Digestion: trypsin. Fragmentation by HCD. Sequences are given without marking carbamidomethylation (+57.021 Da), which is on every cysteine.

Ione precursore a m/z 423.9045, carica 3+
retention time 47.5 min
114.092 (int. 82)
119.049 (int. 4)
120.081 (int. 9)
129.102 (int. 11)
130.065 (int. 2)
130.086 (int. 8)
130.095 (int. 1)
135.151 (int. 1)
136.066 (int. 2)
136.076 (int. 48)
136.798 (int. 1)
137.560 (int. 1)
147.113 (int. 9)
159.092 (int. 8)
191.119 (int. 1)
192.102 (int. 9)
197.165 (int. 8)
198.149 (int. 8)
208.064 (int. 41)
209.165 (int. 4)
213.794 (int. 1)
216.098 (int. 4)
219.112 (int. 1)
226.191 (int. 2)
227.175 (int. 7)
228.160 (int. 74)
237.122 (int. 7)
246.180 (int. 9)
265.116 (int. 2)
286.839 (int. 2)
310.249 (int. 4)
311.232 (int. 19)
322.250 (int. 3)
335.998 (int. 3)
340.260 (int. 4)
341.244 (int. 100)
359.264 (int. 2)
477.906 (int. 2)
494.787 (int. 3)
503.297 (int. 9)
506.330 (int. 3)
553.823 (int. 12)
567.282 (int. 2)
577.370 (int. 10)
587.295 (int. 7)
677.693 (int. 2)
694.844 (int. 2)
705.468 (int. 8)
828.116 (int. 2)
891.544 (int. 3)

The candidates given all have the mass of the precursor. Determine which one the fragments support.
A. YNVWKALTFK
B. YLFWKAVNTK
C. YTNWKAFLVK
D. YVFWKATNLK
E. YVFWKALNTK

Answer: C
Matched b and y fragment ions: 2 for A, 2 for B, 10 for C, 2 for D and 2 for E.

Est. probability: 0.99
Assignments: 120.081 immonium F; 129.102 y1-18; 130.086 y1-17; 136.076 immonium Y; 147.113 y1; 159.092 immonium W; 237.122 a2; 246.180 y2; 265.116 b2; 359.264 y3; 494.787 y8-17(2+); 503.297 y8(2+); 506.330 y4; 553.823 y9(2+); 577.370 y5; 705.468 y6; 891.544 y7